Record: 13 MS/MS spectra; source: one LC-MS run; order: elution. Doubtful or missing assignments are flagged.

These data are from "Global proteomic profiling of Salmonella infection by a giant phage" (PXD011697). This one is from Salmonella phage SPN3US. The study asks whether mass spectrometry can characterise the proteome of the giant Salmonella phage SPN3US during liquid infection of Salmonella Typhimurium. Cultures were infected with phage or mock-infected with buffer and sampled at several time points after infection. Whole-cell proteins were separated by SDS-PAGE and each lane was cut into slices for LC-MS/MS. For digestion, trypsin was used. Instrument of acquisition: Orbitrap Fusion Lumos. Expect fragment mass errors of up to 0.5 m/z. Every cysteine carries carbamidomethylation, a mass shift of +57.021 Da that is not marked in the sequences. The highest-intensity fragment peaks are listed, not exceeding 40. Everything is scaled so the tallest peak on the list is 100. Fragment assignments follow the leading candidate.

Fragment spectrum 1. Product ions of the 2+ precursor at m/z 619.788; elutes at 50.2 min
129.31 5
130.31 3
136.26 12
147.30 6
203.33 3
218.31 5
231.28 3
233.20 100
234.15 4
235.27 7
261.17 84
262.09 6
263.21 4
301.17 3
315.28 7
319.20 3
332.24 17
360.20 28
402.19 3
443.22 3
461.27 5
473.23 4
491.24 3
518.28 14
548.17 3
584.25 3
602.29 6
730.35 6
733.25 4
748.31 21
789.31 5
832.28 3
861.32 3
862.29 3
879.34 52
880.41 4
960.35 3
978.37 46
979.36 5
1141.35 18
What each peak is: 147.30: y_1, 218.31: y_2, 461.27: y_4, 518.28: y_5, 748.31: y_7, 879.34: y_8, 978.37: y_9, 1141.35: y_10, 261.17: b_2, 360.20: b_3, 491.24: b_4, 315.28: y_3-NH3, 443.22: y_4-H2O, 730.35: y_7-H2O, 861.32: y_8-H2O, 960.35: y_9-H2O, 473.23: b_4-H2O, 233.20: a_2, 332.24: y_3 or a_3, 136.26: imm(Y), 880.41: y_8 iso1, 979.36: y_9 iso1
Peptide call: PYVMETGENAK
ID confidence: 0.99
Modifications: none; Chemical formula: C53H83N13O19S; Theoretical neutral mass: 1237.5649 Da; Explained intensity: 87%; From protein: Putative major capsid protein (SPN3US_0075, G5DEG8); Neutral mass: 1237.561 Da

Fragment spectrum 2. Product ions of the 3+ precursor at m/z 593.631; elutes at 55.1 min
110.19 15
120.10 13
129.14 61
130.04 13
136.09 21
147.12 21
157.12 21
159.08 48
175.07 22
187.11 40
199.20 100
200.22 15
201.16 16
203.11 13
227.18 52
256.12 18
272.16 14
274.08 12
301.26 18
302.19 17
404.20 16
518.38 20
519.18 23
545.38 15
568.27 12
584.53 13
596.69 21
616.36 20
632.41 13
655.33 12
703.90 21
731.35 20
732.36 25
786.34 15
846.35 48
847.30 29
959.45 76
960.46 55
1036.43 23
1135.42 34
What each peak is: 147.12: y_1, 404.20: y_4, 519.18: y_5, 1135.42: y_10, 568.27: y_10(2+), 632.41: y_11(2+), 732.36: y_13(2+), 846.35: y_15(2+), 203.11: b_2, 129.14: y_1-H2O, 175.07: a_2, 616.36: a_6, 136.09: imm(Y)
Peptide call: SDISLKPLNYEN[+0.9840]AGEK
ID confidence: 0.55
Competing matches: SDISLKPLN[+0.9840]YENAGEK (prob. 0.40)
Neutral mass: 1777.871 Da

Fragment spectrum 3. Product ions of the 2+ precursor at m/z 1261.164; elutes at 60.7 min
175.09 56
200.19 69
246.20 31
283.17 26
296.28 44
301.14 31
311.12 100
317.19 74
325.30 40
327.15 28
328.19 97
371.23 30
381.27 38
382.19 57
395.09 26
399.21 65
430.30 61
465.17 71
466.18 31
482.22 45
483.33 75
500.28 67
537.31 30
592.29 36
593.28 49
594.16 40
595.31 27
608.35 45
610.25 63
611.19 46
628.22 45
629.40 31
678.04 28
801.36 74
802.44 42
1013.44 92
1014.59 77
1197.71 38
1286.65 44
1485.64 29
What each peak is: 175.09: y_1, 246.20: y_2, 317.19: y_3, 430.30: y_4, 801.36: y_8, 1013.44: y_10, 200.19: b_2, 328.19: b_3, 399.21: b_4, 500.28: b_5, 628.22: b_6, 311.12: b_3-NH3, 381.27: b_4-H2O, 382.19: b_4-NH3, 482.22: b_5-H2O, 610.25: b_6-H2O, 371.23: a_4, 802.44: y_8 iso1
Peptide call: QAQATQPVVIQAGSQPDNSAVIAAR isolated at M+1
ID confidence: 0.75
Competing matches: QAQATQPVVIQAGSQPDN[+0.9840]SAVIAAR (prob. 0.10)
Neutral mass: 2520.313 Da (M+1 peak)

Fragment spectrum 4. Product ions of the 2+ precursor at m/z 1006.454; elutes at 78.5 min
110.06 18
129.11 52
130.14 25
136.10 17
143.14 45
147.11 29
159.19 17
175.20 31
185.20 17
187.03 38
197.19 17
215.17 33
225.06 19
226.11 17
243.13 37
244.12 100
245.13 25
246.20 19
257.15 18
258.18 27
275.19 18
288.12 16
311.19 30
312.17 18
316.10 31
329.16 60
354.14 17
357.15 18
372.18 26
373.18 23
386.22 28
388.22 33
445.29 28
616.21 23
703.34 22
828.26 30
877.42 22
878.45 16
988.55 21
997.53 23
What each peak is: 147.11: y_1, 275.19: y_2, 703.34: y_5, 877.42: y_7, 828.26: y_13(2+), 187.03: b_2, 244.12: b_3, 357.15: b_4, 129.11: y_1-H2O, 257.15: y_2-H2O, 258.18: y_2-NH3, 386.22: y_3-H2O, 329.16: a_4, 997.53: prec-H2O(2+), 136.10: imm(Y)
Peptide call: GEGIPW[+31.9898]EGNYSSWLEQK
ID confidence: 0.35
Neutral mass: 2010.893 Da

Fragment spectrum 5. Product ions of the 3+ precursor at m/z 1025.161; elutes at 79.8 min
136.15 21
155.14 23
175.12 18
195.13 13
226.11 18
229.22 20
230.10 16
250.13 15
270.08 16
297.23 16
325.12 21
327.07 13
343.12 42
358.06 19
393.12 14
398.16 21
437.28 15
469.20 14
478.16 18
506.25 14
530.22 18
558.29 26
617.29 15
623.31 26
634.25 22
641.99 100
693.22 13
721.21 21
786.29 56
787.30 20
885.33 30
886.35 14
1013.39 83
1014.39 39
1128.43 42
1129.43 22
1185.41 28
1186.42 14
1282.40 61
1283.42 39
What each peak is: 175.12: y_1, 437.28: y_3, 623.31: y_5, 786.29: y_6, 885.33: y_7, 1013.39: y_9, 1128.43: y_10, 1185.41: y_11, 1282.40: y_12, 641.99: y_12(2+), 693.22: y_20(3+), 343.12: b_3, 506.25: b_4, 634.25: b_5, 325.12: b_3-H2O, 478.16: a_4, 136.15: imm(Y), 787.30: y_6 iso1, 886.35: y_7 iso1, 1014.39: y_9 iso1, 1129.43: y_10 iso1, 1186.42: y_11 iso1, 1283.42: y_12 iso1
Peptide call: IDNYQLYSLGHYPGAVPGN[+0.9840]GAVYGEVYR
ID confidence: 0.80
Neutral mass: 3072.461 Da

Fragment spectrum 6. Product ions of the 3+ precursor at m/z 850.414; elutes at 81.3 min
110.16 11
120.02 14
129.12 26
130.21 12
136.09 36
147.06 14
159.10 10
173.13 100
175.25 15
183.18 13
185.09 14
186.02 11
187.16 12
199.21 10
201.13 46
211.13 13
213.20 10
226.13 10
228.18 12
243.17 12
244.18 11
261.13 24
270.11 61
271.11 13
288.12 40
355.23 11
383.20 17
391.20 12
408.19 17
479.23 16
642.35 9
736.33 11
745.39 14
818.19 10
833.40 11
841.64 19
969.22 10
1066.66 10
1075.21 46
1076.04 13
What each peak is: 147.06: y_1, 261.13: y_2, 408.19: y_3, 479.23: y_4, 642.35: y_5, 969.22: y_16(2+), 1075.21: y_18(2+), 201.13: b_2, 288.12: b_3, 129.12: y_1-H2O, 243.17: y_2-H2O, 391.20: y_3-NH3, 183.18: b_2-H2O, 270.11: b_3-H2O, 383.20: b_4-H2O, 173.13: a_2, 120.02: imm(F), 136.09: imm(Y)
Peptide call: SISIPDQDRFW[+31.9898]LSAGTTYAFNK
ID confidence: 0.35
Neutral mass: 2548.220 Da

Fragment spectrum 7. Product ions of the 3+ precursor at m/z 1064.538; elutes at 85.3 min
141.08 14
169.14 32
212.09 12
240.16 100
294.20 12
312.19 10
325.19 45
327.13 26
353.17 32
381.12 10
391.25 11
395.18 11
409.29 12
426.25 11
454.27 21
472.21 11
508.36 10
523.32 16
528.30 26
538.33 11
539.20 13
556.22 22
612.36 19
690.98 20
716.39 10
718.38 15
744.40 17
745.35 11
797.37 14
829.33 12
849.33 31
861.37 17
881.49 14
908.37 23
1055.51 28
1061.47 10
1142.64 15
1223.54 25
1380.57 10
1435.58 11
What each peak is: 294.20: y_2, 395.18: y_3, 508.36: y_4, 744.40: y_6, 1055.51: y_9, 528.30: y_9(2+), 1223.54: y_11, 612.36: y_11(2+), 1435.58: y_13, 718.38: y_13(2+), 881.49: y_16(2+), 1142.64: y_21(2+), 169.14: b_2, 240.16: b_3, 353.17: b_4, 908.37: b_9, 141.08: a_2, 212.09: a_3, 325.19: a_4, 745.35: y_6 iso1
Peptide call: PAAIPENTNPPLTNPNDPDPAPVDHVITFK
ID confidence: 0.90
Modifications: none; Chemical formula: C143H219N37O46; Theoretical neutral mass: 3190.5935 Da; Explained intensity: 61%; From protein: Virion structural protein (SPN3US_0141, G5DEN4); Neutral mass: 3190.592 Da

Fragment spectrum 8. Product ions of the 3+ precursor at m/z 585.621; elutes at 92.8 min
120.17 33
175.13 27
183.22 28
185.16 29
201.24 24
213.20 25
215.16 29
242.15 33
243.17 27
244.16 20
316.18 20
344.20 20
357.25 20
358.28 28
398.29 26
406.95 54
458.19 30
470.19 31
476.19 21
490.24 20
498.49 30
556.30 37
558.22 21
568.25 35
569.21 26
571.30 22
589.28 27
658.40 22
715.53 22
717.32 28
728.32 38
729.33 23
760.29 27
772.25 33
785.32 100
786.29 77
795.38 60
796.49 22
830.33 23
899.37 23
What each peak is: 175.13: y_1, 556.30: y_4, 728.32: y_6, 785.32: y_7, 498.49: y_9(2+), 242.15: b_2, 476.19: b_4, 589.28: b_5, 760.29: b_7, 717.32: b_14(2+), 458.19: b_4-H2O, 571.30: b_5-H2O, 120.17: imm(F), 729.33: y_6 iso1
Peptide call: [+26.0157]-TNFSLNGPLGGDFSFR
ID confidence: 0.85
Modifications: an acetaldehyde adduct on the N-terminus; Theoretical neutral mass: 1753.8424 Da; Explained intensity: 38%; Neutral mass: 1753.841 Da

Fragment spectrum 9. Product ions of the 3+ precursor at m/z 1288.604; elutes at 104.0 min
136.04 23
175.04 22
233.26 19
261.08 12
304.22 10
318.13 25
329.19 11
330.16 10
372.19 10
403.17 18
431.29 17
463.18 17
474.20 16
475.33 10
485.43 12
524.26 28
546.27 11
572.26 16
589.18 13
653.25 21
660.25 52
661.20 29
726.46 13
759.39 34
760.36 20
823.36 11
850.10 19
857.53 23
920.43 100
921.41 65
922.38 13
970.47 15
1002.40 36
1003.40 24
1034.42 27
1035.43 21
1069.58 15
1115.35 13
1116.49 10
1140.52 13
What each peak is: 175.04: y_1, 304.22: y_2, 524.26: y_4, 653.25: y_5, 823.36: y_7, 920.43: y_8, 1034.42: y_9, 261.08: b_2, 318.13: b_3, 431.29: b_4, 660.25: b_6, 759.39: b_7, 1002.40: b_9, 403.17: a_4, 136.04: imm(Y), 661.20: b_6 iso1, 760.36: b_7 iso1, 921.41: y_8 iso1, 1003.40: b_9 iso1, 1035.43: y_9 iso1
Peptide call: [+26.0157]-AYGINDVQDIVYNPSYDTLYQEELNPGLEGYER
ID confidence: 0.40
Neutral mass: 3862.790 Da

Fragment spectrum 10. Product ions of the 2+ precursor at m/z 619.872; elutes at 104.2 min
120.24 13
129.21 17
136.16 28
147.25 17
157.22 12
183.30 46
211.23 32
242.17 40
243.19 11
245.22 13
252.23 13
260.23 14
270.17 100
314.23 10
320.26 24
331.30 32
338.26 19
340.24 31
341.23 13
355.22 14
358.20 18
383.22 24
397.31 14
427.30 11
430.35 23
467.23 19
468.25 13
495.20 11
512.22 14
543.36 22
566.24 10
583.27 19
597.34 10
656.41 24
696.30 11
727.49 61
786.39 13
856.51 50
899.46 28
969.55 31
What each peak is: 147.25: y_1, 260.23: y_2, 331.30: y_3, 430.35: y_4, 543.36: y_5, 656.41: y_6, 727.49: y_7, 856.51: y_8, 969.55: y_9, 270.17: b_2, 383.22: b_3, 512.22: b_4, 583.27: b_5, 696.30: b_6, 314.23: y_3-NH3, 252.23: b_2-H2O, 495.20: b_4-NH3, 566.24: b_5-NH3, 355.22: a_3, 242.17: a_2 or y_2-H2O
Peptide call: [+26.0157]-ENLEALLVALK
ID confidence: 0.90
Modifications: an acetaldehyde adduct on the N-terminus; Theoretical neutral mass: 1237.7282 Da; Explained intensity: 58%; Neutral mass: 1237.729 Da

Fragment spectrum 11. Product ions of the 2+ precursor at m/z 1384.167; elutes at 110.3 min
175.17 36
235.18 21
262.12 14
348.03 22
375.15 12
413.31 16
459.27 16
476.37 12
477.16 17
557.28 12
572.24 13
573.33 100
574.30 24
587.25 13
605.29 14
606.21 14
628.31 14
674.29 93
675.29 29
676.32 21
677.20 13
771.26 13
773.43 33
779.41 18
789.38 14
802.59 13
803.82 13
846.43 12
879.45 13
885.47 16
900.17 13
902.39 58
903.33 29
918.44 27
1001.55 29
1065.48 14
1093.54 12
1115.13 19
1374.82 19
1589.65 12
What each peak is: 175.17: y_1, 375.15: y_3, 476.37: y_4, 573.33: y_5, 674.29: y_6, 773.43: y_7, 902.39: y_8, 1001.55: y_9, 235.18: b_2, 348.03: b_3, 477.16: b_4, 605.29: b_5, 676.32: b_6, 789.38: b_7, 918.44: b_8, 1065.48: b_9, 885.47: y_8-NH3, 587.25: b_5-H2O, 771.26: b_7-H2O, 459.27: y_4-NH3 or b_4-H2O, 1374.82: prec-H2O(2+), 574.30: y_5 iso1, 675.29: y_6 iso1, 903.33: y_8 iso1
Peptide call: M[+15.9949]SLEQALEFIDDDELVEVTPTSIR isolated at M+1
ID confidence: 0.30
Neutral mass: 2766.319 Da (M+1 peak)

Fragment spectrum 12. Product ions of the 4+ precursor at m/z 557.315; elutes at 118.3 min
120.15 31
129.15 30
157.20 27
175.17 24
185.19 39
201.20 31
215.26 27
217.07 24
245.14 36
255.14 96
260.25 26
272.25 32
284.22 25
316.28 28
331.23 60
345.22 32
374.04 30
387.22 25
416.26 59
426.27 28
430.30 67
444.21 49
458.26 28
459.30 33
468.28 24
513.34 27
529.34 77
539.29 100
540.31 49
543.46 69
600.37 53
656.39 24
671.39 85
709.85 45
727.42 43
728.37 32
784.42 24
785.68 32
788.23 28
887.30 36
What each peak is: no assignments
Peptide call: no confident match
Neutral mass: 2225.231 Da

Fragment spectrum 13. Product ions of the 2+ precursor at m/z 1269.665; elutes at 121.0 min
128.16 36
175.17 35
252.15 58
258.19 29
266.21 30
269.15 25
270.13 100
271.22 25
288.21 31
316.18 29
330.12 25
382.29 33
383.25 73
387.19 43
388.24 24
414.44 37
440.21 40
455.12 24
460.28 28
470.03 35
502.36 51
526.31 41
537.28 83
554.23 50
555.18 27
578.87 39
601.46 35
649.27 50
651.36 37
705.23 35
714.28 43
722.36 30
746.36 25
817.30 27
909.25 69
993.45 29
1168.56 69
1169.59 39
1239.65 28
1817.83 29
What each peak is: 175.17: y_1, 288.21: y_2, 387.19: y_3, 502.36: y_4, 601.46: y_5, 714.28: y_6, 1168.56: y_10, 1239.65: y_11, 909.25: y_16(2+), 993.45: y_18(2+), 270.13: b_2, 383.25: b_3, 440.21: b_4, 554.23: b_5, 651.36: b_6, 722.36: b_7, 252.15: b_2-H2O, 537.28: b_5-NH3, 128.16: a_1, 526.31: a_5, 1169.59: y_10 iso1
Peptide call: [+42.0106]-LNIGNPAPFGFEAPDEILVDVIR
ID confidence: 0.90
Modifications: acetylation on the N-terminus; Chemical formula: C117H180N28O35; Theoretical neutral mass: 2537.3166 Da; Explained intensity: 64%; Neutral mass: 2537.315 Da